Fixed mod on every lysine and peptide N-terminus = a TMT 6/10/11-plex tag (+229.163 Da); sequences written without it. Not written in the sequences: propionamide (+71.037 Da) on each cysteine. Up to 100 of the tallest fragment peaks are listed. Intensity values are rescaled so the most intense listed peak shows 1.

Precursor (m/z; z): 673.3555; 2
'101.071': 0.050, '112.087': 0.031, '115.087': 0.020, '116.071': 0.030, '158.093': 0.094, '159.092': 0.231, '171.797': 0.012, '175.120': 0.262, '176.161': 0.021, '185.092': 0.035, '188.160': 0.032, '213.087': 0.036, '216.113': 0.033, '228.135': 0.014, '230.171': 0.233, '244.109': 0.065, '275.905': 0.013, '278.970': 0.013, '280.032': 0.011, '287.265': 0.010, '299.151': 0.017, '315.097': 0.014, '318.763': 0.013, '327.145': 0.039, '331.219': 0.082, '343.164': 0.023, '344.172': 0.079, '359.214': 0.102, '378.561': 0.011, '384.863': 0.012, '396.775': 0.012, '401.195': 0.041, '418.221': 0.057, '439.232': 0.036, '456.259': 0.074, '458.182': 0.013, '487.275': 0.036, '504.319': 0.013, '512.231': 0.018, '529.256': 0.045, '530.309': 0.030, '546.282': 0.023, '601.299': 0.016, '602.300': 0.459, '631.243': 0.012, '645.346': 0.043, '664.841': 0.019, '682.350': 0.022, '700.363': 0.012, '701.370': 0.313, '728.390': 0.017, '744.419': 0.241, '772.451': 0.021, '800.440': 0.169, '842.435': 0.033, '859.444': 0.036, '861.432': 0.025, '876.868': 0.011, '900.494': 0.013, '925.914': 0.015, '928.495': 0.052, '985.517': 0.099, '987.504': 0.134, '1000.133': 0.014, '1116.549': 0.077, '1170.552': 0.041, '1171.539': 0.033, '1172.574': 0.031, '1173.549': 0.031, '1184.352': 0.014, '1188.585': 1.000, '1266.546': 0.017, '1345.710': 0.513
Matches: {"EQDVVQGWR": "firm, 99%"}
Calculated mass: 1344.6989 Da
Error: -1.8 ppm
Matched intensity: 64%
Cleavages seen: 8 of 8
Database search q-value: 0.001
Source protein: Microtubule-associated protein 1A (Map1a, Q9QYR6)
Protein's organism: Mus musculus
Neutral mass: 1344.696 Da
Order taken from the database: none
Fragment ions:
101.071	immonium Q
112.087	immonium R-NH3
158.093	y1-NH3
159.092	immonium W
175.120	y1
216.113	int(GW-CO)
228.135	int(VQ)
230.171	whole tag
244.109	int(GW)
331.219	a1
343.164	int(QDV)
344.172	y2-NH3
359.214	b1
401.195	y3-NH3
418.221	y3
487.275	b2
529.256	y4-NH3
546.282	y4
602.300	b3
645.346	y5
664.841	precursor-NH3²⁺
701.370	b4
744.419	y6
800.440	b5
859.444	y7
928.495	b6
985.517	b7
987.504	y8
1345.710	precursor

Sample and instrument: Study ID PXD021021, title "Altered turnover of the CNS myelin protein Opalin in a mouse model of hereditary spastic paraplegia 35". Sample origin: Mus musculus. Myelin purified from brain by sucrose gradient; acetone precipitation, DTT reduction, acrylamide alkylation, trypsin digestion, TMTsixplex labelling, OFFGEL fractionation (12 fractions), StageTip desalting; Easy-nLC C18 60 min gradient, Orbitrap Velos HCD top10. Conditions of this sample: material: brain myelin; mixed conditions: wild type and FA2H knockout at 6, 13 and 17 months. The sample was digested using trypsin. Measured on LTQ Orbitrap Velos. Fragment peaks have been charge-reduced to 1+ wherever their charge could be determined.